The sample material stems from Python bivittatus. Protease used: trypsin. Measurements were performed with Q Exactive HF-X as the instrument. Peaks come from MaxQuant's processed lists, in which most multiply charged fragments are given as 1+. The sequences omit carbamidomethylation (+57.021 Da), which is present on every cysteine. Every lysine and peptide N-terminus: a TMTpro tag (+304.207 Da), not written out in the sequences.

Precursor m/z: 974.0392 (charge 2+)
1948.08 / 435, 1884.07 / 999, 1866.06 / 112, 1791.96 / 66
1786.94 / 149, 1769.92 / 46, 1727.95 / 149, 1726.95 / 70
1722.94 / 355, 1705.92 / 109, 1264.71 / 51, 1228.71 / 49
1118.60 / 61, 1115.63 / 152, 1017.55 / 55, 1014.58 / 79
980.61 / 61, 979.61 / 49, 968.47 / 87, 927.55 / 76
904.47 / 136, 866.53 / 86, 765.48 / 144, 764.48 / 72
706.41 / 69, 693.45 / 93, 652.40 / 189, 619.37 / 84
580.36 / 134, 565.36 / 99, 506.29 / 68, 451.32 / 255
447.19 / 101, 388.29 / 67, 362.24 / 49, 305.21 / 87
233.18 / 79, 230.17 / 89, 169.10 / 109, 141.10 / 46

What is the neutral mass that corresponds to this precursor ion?
1946.064 Da, where the mass equals 2 times (m/z − 1.00728).

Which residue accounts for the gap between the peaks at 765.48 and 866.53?
Taking the difference yields 101.05, in agreement with threonine (T), residue mass 101.05.

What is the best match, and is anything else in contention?
GGSLSM[Oxidation]DLTLSNK, 0.99

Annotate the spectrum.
{"y1+": 451.32, "y2+": 565.36, "y3+": 652.40, "y4+": 765.48, "y5+": 866.53, "y6+": 979.61, "b1+": 362.24, "b3+": 506.29, "b4+": 619.37, "b5+": 706.41, "b7+": 968.47, "y9-CH4SO+": 1264.71, "b7-CH4SO+": 904.47, "b8-CH4SO+": 1017.55, "b9-CH4SO+": 1118.60, "whole tag": 305.21}

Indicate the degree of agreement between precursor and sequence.
Theoretical m/z 974.0393; mass error -0.1 ppm.

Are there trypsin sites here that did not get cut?
None.

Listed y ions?
y1, y2, y3, y4, y5 and y6.

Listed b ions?
b1, b3, b4, b5 and b7.